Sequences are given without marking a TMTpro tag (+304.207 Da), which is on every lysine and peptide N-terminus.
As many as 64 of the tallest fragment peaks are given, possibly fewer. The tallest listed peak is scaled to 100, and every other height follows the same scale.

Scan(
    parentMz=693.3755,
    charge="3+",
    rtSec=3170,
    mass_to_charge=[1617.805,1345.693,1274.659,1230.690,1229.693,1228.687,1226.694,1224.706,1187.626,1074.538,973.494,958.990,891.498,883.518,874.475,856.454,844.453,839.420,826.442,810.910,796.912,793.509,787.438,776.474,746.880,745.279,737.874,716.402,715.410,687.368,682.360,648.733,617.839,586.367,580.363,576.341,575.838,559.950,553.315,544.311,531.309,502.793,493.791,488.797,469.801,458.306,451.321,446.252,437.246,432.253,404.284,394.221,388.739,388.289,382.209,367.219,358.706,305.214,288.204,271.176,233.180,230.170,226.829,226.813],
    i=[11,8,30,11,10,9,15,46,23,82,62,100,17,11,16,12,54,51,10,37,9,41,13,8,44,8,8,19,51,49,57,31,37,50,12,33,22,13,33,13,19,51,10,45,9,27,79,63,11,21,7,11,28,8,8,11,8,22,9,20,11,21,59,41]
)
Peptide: RGTNASLTEEEQGILR
ID confidence: 99%
Modified residues: only the fixed ones; Elemental formula: C80[13C]7H149N25[15N]2O31; Monoisotopic mass: 2077.1088 Da; Backbone bonds with an ion: 12 of 15; Protein: tRNA (guanosine(18)-2'-O)-methyltransferase (spoU, Q6MNP1); Organism: Bdellovibrio bacteriovorus; Stretches of unproven order: G2-N4, L15-R16
Assignments:
1074.54: y9
446.25: b6^2
973.49: y8
682.36: b10^2
844.45: y7
502.79: b7^2
715.41: y6
839.42: b13^2
586.37: y5
687.37: parent-18^3
746.88: b11^2
810.91: b12^2
617.84: b9^2
553.32: b8^2
1274.66: y11
458.31: y4
1187.63: y10
305.21: tag ion
271.18: y2-17
716.40: b4-17
891.50: b6
874.48: b6-17
787.44: b5-17
544.31: b8-18^2
437.25: b6-18^2
1617.81: y15
367.22: b4^2
394.22: b5-17^2
493.79: b7-18^2
826.44: y7-18
288.20: y2
1345.69: y12
358.71: b4-17^2
737.87: b11-18^2

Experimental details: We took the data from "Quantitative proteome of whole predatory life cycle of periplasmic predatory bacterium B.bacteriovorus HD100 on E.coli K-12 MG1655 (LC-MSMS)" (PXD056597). Species of origin: Bdellovibrio bacteriovorus HD100. Sample details: strain: HD100 and K-12 MG1655; material: cell pellet; genotype: wild type; medium: Ca/HEPES buffer. Proteolysis was carried out with trypsin. Spectra from Orbitrap Fusion Lumos.